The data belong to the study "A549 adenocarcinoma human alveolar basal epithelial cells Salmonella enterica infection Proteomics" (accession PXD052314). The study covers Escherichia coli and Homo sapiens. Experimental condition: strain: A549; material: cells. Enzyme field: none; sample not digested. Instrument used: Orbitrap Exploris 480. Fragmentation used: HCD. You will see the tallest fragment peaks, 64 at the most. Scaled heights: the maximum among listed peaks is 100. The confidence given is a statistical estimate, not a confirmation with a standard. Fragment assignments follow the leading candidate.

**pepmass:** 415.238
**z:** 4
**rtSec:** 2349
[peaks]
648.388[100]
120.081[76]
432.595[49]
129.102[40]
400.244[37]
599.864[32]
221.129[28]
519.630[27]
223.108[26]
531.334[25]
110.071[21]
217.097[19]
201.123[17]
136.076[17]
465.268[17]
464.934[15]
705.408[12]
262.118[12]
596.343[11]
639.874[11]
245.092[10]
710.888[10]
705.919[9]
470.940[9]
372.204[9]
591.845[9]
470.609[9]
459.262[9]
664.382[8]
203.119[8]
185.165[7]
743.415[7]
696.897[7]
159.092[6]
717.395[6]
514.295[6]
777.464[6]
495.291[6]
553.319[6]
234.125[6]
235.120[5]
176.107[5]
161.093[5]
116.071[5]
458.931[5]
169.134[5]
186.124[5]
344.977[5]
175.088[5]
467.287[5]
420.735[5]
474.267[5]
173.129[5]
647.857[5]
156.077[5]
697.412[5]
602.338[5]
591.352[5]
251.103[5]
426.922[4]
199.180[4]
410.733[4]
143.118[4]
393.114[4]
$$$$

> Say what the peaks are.
648.388,y11^2
120.081,imm F
432.595,y11^3
400.244,y10^3
599.864,y10^2
221.129,a2
519.630,y13^3
531.334,y9^2
110.071,imm H
201.123,internal-IS
705.408,y12^2
262.118,internal-FN
639.874,y11-17^2
470.940,y12^3+i
470.609,y12^3
664.382,y6
696.897,y12-17^2
777.464,y7
234.125,internal-FN-28
235.120,internal-PH
467.287,y8^2
173.129,internal-IS-28
591.352,y10-17^2
410.733,parent-18^4

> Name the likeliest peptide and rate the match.
#1 TFNPHKRISAFRAL - 99%

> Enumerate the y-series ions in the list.
y6, y7, y8, y9, y10, y11, y12 and y13.

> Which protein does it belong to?
Cyclin-dependent kinase 4 (CDK4, P11802, Homo sapiens), residues 277 to 290.